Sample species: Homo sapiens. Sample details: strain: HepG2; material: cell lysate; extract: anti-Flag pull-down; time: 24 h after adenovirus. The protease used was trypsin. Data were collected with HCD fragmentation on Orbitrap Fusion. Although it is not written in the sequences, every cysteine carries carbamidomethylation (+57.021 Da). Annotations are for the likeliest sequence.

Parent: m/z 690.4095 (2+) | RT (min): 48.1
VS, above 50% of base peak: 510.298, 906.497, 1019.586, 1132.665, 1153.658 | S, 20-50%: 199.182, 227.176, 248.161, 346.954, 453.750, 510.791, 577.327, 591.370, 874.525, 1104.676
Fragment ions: 248.161 y2 +TK | 1153.658 y9 | 577.327 y9++ | 227.176 b2 +LL | 591.370 b5 +AHR | 906.497 b7 +PW(+31.99) | 453.750 b7++ | 1019.586 b8 +L | 510.298 b8++ | 1132.665 b9 +I | 199.182 a2 | 1104.676 a9
Match: LLAHRPW(+31.99)LITK
Est. probability: 0.85
Alternatives: none in contention
Modifications: dioxidation on W7
Theoretical neutral mass: 1378.8085 Da
Precursor mass error: -2.9 ppm
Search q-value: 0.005
Precursor neutral mass: 1378.804 Da